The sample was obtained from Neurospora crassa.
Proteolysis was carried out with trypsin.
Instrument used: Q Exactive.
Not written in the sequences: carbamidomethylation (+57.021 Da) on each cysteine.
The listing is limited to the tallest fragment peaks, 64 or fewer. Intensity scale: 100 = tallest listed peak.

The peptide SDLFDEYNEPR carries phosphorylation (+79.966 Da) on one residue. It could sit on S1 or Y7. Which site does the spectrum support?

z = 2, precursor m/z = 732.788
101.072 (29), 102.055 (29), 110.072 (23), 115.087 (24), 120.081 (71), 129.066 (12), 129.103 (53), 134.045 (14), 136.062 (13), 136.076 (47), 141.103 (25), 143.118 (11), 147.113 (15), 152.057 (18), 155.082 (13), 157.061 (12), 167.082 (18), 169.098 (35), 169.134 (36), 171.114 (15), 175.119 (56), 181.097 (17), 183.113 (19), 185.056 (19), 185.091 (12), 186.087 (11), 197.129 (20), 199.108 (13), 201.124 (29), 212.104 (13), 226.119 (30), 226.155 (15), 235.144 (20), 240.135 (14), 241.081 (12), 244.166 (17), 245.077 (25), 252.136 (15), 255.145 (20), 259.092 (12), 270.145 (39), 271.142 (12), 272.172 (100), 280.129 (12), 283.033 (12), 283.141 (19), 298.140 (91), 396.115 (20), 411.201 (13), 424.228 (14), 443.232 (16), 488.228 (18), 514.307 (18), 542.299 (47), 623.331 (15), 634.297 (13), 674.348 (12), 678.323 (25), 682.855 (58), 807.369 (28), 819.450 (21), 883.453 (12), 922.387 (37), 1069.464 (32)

Judged by y6 at 807.369, y7 at 922.387 and y8 at 1069.464, the fit is to S1 and not to Y7. The modification is assigned to S1: S(+79.97)DLFDEYNEPR.

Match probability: 0.99
Fragment assignments: y1 at 175.119, y2 at 272.172, y5 at 678.323, y6 at 807.369, y7 at 922.387, y8 at 1069.464, b2 at 283.033, b3 at 396.115, y2-17 at 255.145, b2-98 at 185.056, b3-98 at 298.140, immonium E at 102.055, immonium F at 120.081, immonium Y at 136.076